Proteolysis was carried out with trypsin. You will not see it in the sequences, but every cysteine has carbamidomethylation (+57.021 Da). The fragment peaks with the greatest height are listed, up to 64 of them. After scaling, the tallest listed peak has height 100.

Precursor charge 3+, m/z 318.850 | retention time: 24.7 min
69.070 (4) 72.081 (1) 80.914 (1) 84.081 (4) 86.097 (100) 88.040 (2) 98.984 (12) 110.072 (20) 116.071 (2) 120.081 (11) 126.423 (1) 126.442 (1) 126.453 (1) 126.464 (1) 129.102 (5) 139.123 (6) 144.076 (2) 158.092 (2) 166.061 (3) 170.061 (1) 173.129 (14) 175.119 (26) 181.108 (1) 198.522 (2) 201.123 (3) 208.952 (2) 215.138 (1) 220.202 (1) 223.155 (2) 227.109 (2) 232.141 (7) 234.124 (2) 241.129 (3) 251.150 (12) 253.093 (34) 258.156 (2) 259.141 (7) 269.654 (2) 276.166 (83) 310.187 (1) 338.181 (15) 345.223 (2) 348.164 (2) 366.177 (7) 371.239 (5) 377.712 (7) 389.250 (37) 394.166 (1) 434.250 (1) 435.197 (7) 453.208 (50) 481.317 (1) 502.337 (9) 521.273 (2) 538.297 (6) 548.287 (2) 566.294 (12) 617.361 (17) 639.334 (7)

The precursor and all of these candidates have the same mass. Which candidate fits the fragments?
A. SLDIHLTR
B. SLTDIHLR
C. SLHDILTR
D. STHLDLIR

Answer: C
Matched b and y ions: 7 for A, 4 for B, 12 for C and 2 for D.

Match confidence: almost certain, 99%
Peak identities: 86.10 -> imm L/I | 88.04 -> imm D | 110.07 -> imm H | 158.09 -> y(1)-NH3+ | 173.13 -> a(2)+ | 175.12 -> y(1)+ | 201.12 -> b(2)+ | 215.14 -> int LT | 223.16 -> int LH-CO | 227.11 -> b(4)++ | 251.15 -> int LH | 253.09 -> int HD | 258.16 -> y(2)-H2O+ | 259.14 -> y(2)-NH3+ | 276.17 -> y(2)+ | 310.19 -> a(3)+ | 338.18 -> b(3)+ | 366.18 -> int LHD | 371.24 -> y(3)-H2O+ | 377.71 -> y(6)++ | 389.25 -> y(3)+ | 434.25 -> y(7)++ | 435.20 -> b(4)-H2O+ | 453.21 -> b(4)+ | 502.34 -> y(4)+ | 538.30 -> a(5)+ | 548.29 -> b(5)-H2O+ | 566.29 -> b(5)+ | 617.36 -> y(5)+